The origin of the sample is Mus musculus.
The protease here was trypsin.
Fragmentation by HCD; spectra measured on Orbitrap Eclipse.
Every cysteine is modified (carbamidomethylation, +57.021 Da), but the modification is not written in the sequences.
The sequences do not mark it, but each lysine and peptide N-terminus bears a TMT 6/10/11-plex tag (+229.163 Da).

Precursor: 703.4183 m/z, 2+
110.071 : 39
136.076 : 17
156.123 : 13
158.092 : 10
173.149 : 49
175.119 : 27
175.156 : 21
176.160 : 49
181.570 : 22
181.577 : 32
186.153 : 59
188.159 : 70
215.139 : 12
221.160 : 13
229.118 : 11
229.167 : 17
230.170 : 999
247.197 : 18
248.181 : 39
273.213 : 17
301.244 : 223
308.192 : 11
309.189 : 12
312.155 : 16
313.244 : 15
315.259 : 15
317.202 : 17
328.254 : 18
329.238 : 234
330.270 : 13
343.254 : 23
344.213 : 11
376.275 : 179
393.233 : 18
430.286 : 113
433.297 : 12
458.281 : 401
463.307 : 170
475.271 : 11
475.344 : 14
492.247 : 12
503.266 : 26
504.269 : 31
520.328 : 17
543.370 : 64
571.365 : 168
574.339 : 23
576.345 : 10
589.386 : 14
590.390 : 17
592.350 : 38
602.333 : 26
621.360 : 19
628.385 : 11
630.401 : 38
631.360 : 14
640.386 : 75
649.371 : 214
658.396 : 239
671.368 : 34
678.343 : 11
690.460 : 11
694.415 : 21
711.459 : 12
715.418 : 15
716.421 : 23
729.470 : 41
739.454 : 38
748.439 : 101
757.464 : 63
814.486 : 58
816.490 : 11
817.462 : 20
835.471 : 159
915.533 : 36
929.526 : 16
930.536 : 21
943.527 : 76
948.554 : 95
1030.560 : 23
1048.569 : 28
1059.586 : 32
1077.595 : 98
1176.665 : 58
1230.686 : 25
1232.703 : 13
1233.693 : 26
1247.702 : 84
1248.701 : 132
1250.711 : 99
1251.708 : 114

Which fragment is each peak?
230.170	tag ion
458.281	b2
658.396	b4
329.238	b1
301.244	a1
649.371	y4
376.275	y1
463.307	y2
571.365	b3
835.471	y6
430.286	a2
748.439	y5
1077.595	y8
948.554	y7
943.527	b7
640.386	b4-H2O
543.370	a3
757.464	b5
814.486	b6
729.470	a5
592.350	y3
630.401	a4
739.454	b5-H2O
915.533	a7
1059.586	y8-H2O
574.339	y3-H2O
1030.560	b8
694.415	parent-H2O^2+
930.536	y7-H2O
817.462	y6-H2O
631.360	y4-H2O

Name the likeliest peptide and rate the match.
VELSVGESK
Chance of being right: 99%
Probable second peptide in the scan: SGEVLVNVK (2+, m/z 701.94): y2 475.344, b3 503.266, y3 589.386, b4 602.333, b5 715.418